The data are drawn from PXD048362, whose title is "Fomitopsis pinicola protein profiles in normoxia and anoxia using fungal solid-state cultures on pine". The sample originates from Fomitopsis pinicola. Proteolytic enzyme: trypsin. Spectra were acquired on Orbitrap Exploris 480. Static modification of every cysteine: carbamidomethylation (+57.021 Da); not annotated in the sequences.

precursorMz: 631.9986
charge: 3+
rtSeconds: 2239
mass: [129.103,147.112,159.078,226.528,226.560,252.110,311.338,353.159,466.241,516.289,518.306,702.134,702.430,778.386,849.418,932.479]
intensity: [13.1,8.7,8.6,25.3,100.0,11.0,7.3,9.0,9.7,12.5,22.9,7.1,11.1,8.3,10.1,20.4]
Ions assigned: b2 at 252.110; b3 at 353.159; b4 at 466.241; y5 at 518.306; y7 at 702.430; b7 at 778.386; b8 at 849.418; y9 at 932.479
Possible identities:
#1 NHTIPQSAIDDAIASGKR 90%
Monoisotopic mass: 1892.9704 Da; Precursor mass error: +1.9 ppm; Explained intensity: 36%; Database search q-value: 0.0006; Residues the ladder does not order: N1-H2, P5-S7, A12-I13, A14-R18